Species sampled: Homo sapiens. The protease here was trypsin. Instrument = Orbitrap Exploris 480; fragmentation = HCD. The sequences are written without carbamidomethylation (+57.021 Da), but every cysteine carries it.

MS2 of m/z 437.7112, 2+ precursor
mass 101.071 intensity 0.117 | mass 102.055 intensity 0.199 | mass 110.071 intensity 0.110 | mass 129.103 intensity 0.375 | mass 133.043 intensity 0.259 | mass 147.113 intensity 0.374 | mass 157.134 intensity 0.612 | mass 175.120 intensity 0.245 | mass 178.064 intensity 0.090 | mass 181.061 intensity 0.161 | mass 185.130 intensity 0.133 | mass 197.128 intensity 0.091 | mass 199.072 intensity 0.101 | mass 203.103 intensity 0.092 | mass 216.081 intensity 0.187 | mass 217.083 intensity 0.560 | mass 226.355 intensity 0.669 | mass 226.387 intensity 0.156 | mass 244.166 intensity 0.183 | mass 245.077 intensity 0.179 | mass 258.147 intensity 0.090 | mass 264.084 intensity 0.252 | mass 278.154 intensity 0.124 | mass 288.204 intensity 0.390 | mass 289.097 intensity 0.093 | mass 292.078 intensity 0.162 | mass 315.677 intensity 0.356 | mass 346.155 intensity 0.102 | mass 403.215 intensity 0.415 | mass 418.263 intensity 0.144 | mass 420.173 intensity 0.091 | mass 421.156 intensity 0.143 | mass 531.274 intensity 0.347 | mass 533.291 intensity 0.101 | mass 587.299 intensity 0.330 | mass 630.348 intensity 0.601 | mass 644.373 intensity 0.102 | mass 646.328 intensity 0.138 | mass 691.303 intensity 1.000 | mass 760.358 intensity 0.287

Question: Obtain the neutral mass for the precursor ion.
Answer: 873.408 Da, from (m/z − 1.00728) × 2.

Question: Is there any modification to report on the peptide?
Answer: No, none to report.

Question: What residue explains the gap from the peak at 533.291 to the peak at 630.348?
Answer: The distance between the peaks is 97.057, which fits the residue mass of proline (P), 97.053.

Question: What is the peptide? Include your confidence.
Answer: DEPDIASK
ID confidence: 98%
Other possibilities: none

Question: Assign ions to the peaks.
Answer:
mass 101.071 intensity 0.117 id n/a | mass 102.055 intensity 0.199 id E immonium | mass 110.071 intensity 0.110 id n/a | mass 129.103 intensity 0.375 id y1-H2O | mass 133.043 intensity 0.259 id n/a | mass 147.113 intensity 0.374 id y1 | mass 157.134 intensity 0.612 id n/a | mass 175.120 intensity 0.245 id n/a | mass 178.064 intensity 0.090 id n/a | mass 181.061 intensity 0.161 id n/a | mass 185.130 intensity 0.133 id n/a | mass 197.128 intensity 0.091 id n/a | mass 199.072 intensity 0.101 id n/a | mass 203.103 intensity 0.092 id n/a | mass 216.081 intensity 0.187 id n/a | mass 217.083 intensity 0.560 id a2 | mass 226.355 intensity 0.669 id n/a | mass 226.387 intensity 0.156 id n/a | mass 244.166 intensity 0.183 id n/a | mass 245.077 intensity 0.179 id b2 | mass 258.147 intensity 0.090 id y5-H2O(2+) | mass 264.084 intensity 0.252 id n/a | mass 278.154 intensity 0.124 id n/a | mass 288.204 intensity 0.390 id n/a | mass 289.097 intensity 0.093 id n/a | mass 292.078 intensity 0.162 id n/a | mass 315.677 intensity 0.356 id y6(2+) | mass 346.155 intensity 0.102 id n/a | mass 403.215 intensity 0.415 id n/a | mass 418.263 intensity 0.144 id y4 | mass 420.173 intensity 0.091 id n/a | mass 421.156 intensity 0.143 id n/a | mass 531.274 intensity 0.347 id n/a | mass 533.291 intensity 0.101 id y5 | mass 587.299 intensity 0.330 id n/a | mass 630.348 intensity 0.601 id y6 | mass 644.373 intensity 0.102 id n/a | mass 646.328 intensity 0.138 id n/a | mass 691.303 intensity 1.000 id n/a | mass 760.358 intensity 0.287 id n/a